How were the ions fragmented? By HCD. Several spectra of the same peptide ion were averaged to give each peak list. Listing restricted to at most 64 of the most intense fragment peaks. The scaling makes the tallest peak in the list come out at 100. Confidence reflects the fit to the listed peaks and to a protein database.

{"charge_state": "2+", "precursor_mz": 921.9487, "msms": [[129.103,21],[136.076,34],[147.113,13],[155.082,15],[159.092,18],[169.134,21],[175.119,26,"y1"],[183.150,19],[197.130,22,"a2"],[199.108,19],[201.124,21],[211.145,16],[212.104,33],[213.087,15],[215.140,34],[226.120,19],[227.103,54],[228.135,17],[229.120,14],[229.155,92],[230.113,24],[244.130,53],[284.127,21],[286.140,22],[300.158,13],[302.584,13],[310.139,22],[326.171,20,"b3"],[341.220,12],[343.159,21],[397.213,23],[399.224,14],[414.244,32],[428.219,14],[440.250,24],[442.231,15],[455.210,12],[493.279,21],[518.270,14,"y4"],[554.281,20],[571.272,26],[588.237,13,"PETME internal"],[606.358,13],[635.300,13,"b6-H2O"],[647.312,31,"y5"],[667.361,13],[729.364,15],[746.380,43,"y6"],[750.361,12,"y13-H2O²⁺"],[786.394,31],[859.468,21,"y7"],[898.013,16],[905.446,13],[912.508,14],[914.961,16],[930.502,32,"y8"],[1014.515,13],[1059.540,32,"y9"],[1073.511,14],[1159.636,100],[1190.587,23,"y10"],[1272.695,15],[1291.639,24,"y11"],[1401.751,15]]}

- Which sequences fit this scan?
  #1 Q(-17.03)LTPETMEAIVEQSQR | 99%

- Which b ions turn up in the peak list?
  b3.

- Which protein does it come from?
  RecBCD enzyme subunit RecC (recC, P07648), residues 1096 to 1111.